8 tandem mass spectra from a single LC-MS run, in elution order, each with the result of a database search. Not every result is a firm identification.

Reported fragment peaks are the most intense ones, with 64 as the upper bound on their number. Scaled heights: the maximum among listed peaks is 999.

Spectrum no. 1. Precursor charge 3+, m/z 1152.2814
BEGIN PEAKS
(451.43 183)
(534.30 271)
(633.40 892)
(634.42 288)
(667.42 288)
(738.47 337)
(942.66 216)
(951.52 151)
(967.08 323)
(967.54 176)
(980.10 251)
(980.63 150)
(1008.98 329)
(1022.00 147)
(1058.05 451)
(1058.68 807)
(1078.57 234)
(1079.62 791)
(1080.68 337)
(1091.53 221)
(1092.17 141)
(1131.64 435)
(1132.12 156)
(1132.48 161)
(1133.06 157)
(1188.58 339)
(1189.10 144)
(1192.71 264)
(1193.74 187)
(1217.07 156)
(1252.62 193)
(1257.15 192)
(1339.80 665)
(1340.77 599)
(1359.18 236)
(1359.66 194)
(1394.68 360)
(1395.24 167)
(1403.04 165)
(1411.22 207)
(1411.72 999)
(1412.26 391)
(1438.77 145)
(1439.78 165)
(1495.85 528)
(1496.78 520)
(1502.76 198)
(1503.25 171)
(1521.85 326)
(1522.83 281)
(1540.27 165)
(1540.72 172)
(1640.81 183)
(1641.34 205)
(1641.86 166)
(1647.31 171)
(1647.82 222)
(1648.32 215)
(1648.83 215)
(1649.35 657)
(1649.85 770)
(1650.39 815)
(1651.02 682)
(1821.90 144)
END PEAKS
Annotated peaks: 451.43 -> y1 +K(tmtpro) | 667.42 -> y3 +SE | 738.47 -> y4 +A | 951.52 -> y6 +NV | 1079.62 -> y8 +GA | 1192.71 -> y9 +L | 1339.80 -> y10 +F | 1495.85 -> y12 +GV | 967.54 -> y15 2+ +WN(deam)H | 1257.15 -> y20 2+ | 1411.72 -> y23 2+ +PLV | 1540.72 -> y26 2+ +SAV | 534.30 -> b3 +(tmtpro)-ASA | 633.40 -> b4 +V | 942.66 -> b7 +PLV | 1521.85 -> b12 | 980.63 -> b15 2+ +WN(deam)H | 1008.98 -> b16 2+ +G | 1058.68 -> b17 2+ +V | 1132.12 -> b18 2+ +F | 1188.58 -> b19 2+ +L | 1217.07 -> b20 2+ +G | 1252.62 -> b21 2+ +A | 1359.18 -> b23 2+ +NV | 1394.68 -> b24 2+ +A | 1502.76 -> b26 2+ +SE | 1133.06 -> y18-H2O 2+ | 634.42 -> b4 M+1 | 1080.68 -> y8 M+1 | 1193.74 -> y9 M+1 | 1340.77 -> y10 M+1 | 1522.83 -> b12 M+1
What it could be:
1) (tmtpro)-ASAVPLVTESFDWN(deam)HGVFLGANVASEK(tmtpro)	strong, 90%
Modified residues: a TMTpro tag on the N-terminus, deamidation on N14 and a TMTpro tag on K27; Calculated mass: 3453.8066 Da; Error: +4.6 ppm; Intensity explained: 55%; Neutral mass: 3453.822 Da

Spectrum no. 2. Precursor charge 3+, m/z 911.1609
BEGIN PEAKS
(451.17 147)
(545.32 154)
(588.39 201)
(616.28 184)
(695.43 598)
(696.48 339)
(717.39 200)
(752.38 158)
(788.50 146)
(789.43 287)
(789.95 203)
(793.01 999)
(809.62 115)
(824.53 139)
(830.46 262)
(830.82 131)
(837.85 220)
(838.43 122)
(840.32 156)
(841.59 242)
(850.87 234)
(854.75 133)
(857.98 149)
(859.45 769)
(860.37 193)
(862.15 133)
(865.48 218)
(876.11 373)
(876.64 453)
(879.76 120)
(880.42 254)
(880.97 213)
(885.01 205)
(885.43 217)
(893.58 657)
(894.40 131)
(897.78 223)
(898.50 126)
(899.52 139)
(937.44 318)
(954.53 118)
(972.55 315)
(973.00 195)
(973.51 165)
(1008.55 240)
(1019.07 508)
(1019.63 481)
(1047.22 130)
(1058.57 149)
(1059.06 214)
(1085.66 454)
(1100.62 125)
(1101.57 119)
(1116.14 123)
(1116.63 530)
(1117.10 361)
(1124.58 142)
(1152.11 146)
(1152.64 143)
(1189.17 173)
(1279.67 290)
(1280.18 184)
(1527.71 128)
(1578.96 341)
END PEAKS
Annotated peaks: 545.32 -> y4 | 616.28 -> y5 +A | 717.39 -> y6 +T | 788.50 -> y7 +A | 859.45 -> y8 +A | 972.55 -> y9 +I | 1100.62 -> y11 +GA | 588.39 -> b3 +(tmtpro)-LAV | 880.42 -> b15 2+ | 1058.57 -> b19 2+ | 954.53 -> y9-H2O | 860.37 -> y8 M+1
What it could be:
1) (tmtpro)-LAVPVM(ox)AAALDEEGAIAATAEQLR picked at isotope +1	strong, 90%
Modified residues: a TMTpro tag on the N-terminus and oxidation on M6; Calculated mass: 2729.4594 Da; Intensity explained: 18%; Neutral mass: 2730.461 Da (M+1 peak)

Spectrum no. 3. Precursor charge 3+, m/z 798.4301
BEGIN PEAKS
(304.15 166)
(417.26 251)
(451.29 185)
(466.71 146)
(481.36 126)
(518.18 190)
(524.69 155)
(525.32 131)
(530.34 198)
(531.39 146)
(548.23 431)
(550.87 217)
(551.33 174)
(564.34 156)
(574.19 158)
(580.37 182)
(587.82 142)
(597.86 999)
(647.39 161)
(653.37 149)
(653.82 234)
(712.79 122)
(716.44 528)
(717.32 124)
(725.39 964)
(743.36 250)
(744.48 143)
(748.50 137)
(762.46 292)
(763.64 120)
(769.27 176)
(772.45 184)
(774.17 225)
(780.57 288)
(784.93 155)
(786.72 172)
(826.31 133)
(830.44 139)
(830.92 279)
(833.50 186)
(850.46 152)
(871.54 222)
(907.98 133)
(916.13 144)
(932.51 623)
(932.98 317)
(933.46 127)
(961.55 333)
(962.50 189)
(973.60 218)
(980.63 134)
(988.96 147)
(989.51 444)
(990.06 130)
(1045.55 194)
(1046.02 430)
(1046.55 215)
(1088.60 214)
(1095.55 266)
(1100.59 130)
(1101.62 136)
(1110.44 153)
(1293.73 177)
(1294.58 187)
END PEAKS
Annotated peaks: 304.15 -> y2 +ER | 417.26 -> y3 +L | 530.34 -> y4 +L | 716.44 -> y5 +W | 973.60 -> y8 +GSL | 1088.60 -> y9 +D | 748.50 -> b4 | 961.55 -> b7 +GGV | 653.37 -> b11 2+ | 932.51 -> b16 2+ | 989.51 -> b17 2+ +L | 1046.02 -> b18 2+ +L | 1110.44 -> b19 2+ +E | 587.82 -> b10-H2O 2+ | 830.44 -> b15-H2O 2+ | 717.32 -> y5 M+1 | 962.50 -> b7 M+1
What it could be:
1) (tmtpro)-LVC(cam)AGGVSSGIDGSLWLLER	strong, 90%
Modified residues: a TMTpro tag on the N-terminus and carbamidomethylation on C3; Calculated mass: 2392.2745 Da; Error: -2.5 ppm; Intensity explained: 30%; Neutral mass: 2392.268 Da

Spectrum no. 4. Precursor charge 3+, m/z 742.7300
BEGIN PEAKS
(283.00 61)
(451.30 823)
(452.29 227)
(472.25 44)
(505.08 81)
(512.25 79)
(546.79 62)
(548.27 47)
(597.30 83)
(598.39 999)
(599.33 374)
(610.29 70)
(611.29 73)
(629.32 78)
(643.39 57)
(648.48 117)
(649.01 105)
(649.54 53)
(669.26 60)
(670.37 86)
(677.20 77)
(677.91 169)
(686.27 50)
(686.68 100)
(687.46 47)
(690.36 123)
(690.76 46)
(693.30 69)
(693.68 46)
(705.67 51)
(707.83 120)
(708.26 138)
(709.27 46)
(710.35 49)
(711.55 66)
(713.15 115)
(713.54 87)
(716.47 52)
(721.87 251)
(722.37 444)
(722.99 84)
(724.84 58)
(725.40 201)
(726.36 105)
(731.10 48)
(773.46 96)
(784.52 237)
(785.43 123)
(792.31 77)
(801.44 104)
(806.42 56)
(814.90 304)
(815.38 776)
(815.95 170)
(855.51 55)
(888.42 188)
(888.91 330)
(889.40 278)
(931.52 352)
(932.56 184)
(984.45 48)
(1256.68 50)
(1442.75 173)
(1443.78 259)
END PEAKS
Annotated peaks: 451.30 -> y1 +K(tmtpro) | 598.39 -> y2 +F | 784.52 -> y3 +W | 855.51 -> y4 +A | 648.48 -> y8 2+ | 610.29 -> b3 +(tmtpro)-SAF | 773.46 -> b4 +Y | 931.52 -> b6 +GT | 1256.68 -> b9 +PDL | 686.68 -> b10 2+ +D | 1442.75 -> b11 +A | 721.87 -> b11 2+ | 815.38 -> b12 2+ +W | 888.91 -> b13 2+ +F | 713.15 -> b11-H2O 2+ | 690.36 -> y9-NH3 2+ or y9-H2O 2+ | 452.29 -> y1 M+1 | 599.33 -> y2 M+1 | 785.43 -> y3 M+1 | 932.56 -> b6 M+1
What it could be:
1) (tmtpro)-SAFYGTPDLDAWFK(tmtpro)	very strong, 99%
Modified residues: a TMTpro tag on the N-terminus and a TMTpro tag on K14; Calculated mass: 2225.1654 Da; Error: +1.2 ppm; Intensity explained: 55%; Neutral mass: 2225.168 Da

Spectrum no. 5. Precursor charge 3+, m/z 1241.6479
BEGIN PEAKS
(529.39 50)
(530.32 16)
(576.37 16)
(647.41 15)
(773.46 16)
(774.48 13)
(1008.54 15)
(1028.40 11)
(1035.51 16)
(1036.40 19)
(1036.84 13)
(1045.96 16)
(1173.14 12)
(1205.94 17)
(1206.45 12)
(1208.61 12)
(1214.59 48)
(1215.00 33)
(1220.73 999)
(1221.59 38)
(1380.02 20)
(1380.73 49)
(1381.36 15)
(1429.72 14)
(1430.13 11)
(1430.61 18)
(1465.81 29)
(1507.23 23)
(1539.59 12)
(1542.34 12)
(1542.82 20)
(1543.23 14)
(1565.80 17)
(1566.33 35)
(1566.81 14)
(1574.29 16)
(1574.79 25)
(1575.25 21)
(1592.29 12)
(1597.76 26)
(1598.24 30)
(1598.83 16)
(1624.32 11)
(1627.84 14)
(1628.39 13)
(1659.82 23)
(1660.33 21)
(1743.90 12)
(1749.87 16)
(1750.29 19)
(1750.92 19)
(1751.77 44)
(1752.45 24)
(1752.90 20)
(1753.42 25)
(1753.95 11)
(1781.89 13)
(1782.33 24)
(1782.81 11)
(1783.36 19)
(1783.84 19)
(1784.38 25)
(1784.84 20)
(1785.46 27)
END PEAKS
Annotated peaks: 529.39 -> y5 | 1597.76 -> b30 2+ | 530.32 -> y5 M+1
What it could be:
1) (tmtpro)-TAVAM(ox)AVASGAESLEAAAVVSGETALRDEDLAAVR picked at isotope +1	weak, 60%
Neutral mass: 3721.922 Da (M+1 peak)

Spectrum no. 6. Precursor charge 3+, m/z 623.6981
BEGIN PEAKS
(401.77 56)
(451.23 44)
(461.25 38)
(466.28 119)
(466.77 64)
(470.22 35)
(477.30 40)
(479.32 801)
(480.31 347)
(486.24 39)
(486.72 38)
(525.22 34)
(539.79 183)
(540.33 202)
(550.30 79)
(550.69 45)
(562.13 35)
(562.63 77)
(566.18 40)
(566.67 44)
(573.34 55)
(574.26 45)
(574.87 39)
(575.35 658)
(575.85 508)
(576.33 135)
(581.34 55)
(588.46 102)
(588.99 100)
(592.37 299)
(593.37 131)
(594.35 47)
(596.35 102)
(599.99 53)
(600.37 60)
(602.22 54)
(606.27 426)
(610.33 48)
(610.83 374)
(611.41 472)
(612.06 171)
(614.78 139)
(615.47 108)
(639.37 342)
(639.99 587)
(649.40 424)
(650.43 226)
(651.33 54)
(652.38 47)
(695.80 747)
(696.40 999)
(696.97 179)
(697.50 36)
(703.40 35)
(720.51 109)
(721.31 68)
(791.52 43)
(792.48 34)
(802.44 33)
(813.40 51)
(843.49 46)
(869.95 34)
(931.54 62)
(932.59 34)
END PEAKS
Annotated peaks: 479.32 -> y4 | 592.37 -> y5 +I | 649.40 -> y6 +G | 720.51 -> y7 +A | 791.52 -> y8 +A | 703.40 -> b4 | 802.44 -> b5 +V | 931.54 -> b6 +E | 539.79 -> b7 2+ +F | 575.35 -> b8 2+ +A | 610.83 -> b9 2+ +A | 639.37 -> b10 2+ +G | 696.40 -> b11 2+ +I | 480.31 -> y4 M+1 | 593.37 -> y5 M+1 | 650.43 -> y6 M+1 | 932.59 -> b6 M+1
What it could be:
1) (tmtpro)-GLEVVEFAAGIPHLL	very strong, 99%
Modified residues: a TMTpro tag on the N-terminus; Calculated mass: 1868.0732 Da; Error: -0.4 ppm; Intensity explained: 48%; Neutral mass: 1868.072 Da

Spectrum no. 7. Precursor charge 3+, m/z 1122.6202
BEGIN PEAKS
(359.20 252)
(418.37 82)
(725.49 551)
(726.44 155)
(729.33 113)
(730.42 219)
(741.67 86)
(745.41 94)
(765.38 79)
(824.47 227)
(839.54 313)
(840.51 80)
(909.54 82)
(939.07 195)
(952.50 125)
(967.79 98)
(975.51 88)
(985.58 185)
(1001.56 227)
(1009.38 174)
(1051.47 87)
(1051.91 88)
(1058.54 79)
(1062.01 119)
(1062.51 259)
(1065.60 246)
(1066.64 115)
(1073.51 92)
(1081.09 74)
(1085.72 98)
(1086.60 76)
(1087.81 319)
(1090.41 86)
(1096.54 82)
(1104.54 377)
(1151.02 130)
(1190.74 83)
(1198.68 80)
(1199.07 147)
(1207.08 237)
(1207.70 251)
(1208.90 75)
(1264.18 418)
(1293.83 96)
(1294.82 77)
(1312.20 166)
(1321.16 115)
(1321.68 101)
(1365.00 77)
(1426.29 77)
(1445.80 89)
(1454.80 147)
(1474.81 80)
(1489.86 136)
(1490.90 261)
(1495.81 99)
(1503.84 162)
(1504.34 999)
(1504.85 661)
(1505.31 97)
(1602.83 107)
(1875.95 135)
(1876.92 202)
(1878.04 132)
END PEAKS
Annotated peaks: 359.20 -> y3 +PSR | 725.49 -> y7 | 839.54 -> y8 +N | 952.50 -> y9 +L | 1065.60 -> y10 +I | 1293.83 -> y12 +DI | 1489.86 -> y14 +PV | 745.41 -> y14 2+ | 824.47 -> y16 2+ +GT | 1190.74 -> y22 2+ | 418.37 -> b1 +(tmtpro)-I | 985.58 -> b6 | 1602.83 -> b11 | 1875.95 -> b14 +DGT | 1151.02 -> b18 2+ | 1207.08 -> b19 2+ +I | 1264.18 -> b20 2+ +L | 1321.16 -> b21 2+ +N | 1503.84 -> b25 2+ | 726.44 -> y7 M+1 | 840.51 -> y8 M+1 | 1066.64 -> y10 M+1 | 1294.82 -> y12 M+1
What it could be:
1) (tmtpro)-ILPIEDMPFLEDGTPVDIILNPLGVPSR picked at isotope +1	strong, 90%
Modified residues: a TMTpro tag on the N-terminus; Calculated mass: 3363.8325 Da; Intensity explained: 37%; Neutral mass: 3364.839 Da (M+1 peak)

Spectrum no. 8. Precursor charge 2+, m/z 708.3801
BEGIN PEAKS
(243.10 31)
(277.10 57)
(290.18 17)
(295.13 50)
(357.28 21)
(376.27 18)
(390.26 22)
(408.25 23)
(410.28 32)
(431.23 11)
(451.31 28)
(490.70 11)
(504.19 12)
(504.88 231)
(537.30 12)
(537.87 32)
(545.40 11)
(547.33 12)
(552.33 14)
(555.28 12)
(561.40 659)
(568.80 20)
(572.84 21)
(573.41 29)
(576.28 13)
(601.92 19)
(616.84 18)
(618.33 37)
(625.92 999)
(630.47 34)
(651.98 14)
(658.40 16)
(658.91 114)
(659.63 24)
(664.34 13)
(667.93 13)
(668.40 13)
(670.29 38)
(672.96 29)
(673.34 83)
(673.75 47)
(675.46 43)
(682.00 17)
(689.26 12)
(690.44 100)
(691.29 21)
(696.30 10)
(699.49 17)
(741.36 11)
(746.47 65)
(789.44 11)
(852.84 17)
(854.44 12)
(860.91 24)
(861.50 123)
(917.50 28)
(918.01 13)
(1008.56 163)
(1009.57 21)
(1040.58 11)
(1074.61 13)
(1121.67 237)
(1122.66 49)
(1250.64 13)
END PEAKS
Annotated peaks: 295.13 -> y2 +EF | 408.25 -> y3 +L | 670.29 -> y5 +DF | 675.46 -> b3 +(tmtpro)-AWL | 746.47 -> b4 +A | 861.50 -> b5 +D | 1008.56 -> b6 +F | 1121.67 -> b7 +L | 277.10 -> y2-H2O | 390.26 -> y3-H2O | 1009.57 -> b6 M+1 | 1122.66 -> b7 M+1
What it could be:
1) (tmtpro)-AWLADFLEF	very strong, 99%
Modified residues: a TMTpro tag on the N-terminus; Calculated mass: 1414.7457 Da; Error: -0.1 ppm; Intensity explained: 23%; Neutral mass: 1414.746 Da

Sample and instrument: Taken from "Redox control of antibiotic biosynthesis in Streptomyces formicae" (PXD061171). This one is from Streptomyces formicae. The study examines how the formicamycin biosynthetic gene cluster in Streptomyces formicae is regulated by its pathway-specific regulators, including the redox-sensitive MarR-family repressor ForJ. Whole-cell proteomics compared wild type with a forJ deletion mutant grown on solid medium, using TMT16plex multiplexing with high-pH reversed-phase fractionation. Recorded for this sample: material: whole-cell biomass; medium: SFM agar; time: 5 days growth. Enzymatic digestion was performed using trypsin. Instrument = Orbitrap Eclipse; fragmentation = CID. Expect fragment mass errors of up to 0.5 m/z.